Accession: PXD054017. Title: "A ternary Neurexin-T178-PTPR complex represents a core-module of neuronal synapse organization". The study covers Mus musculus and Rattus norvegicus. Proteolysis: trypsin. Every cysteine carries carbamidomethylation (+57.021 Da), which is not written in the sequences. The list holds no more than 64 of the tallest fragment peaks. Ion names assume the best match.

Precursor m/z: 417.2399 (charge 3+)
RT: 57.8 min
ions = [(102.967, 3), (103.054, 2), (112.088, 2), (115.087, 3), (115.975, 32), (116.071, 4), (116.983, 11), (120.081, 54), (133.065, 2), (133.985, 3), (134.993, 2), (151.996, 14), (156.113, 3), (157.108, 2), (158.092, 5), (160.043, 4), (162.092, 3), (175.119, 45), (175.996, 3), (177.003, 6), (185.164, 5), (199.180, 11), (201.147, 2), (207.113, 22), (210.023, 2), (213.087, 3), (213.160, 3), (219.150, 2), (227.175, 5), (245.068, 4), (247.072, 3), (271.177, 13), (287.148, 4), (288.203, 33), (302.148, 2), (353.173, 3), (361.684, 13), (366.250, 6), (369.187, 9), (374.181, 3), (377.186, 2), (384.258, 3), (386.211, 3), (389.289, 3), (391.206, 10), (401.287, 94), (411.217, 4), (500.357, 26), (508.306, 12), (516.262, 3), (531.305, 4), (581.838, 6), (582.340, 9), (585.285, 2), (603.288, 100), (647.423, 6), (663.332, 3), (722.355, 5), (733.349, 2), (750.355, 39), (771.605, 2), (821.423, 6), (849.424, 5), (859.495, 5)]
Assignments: 175.12: y1+ | 288.20: y2+ | 401.29: y3+ | 201.15: y3++ | 500.36: y4+ | 647.42: y5+ | 859.50: y7+ | 508.31: y8++ | 581.84: y9++ | 391.21: b3+ | 603.29: b5+ | 302.15: b5++ | 750.36: b6+ | 849.42: b7+ | 157.11: y1-H2O+ | 158.09: y1-NH3+ | 271.18: y2-NH3+ | 384.26: y3-NH3+ | 374.18: b3-NH3+ | 207.11: a2+ | 185.16: internal-VL-CO | 199.18: internal-LI-CO | 213.09: internal-PD | 213.16: internal-VL | 227.18: internal-LI | 369.19: internal-RPD | 112.09: immonium R-NH3 | 120.08: immonium F | 582.34: y9++ M+1
Interpretation: SFRPDFVLIR (prob. 99%)
Modified residues: none | Precursor mass error: -0.0 ppm | Matched intensity: 76% | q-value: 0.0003 | Residues the ladder does not order: P4-D5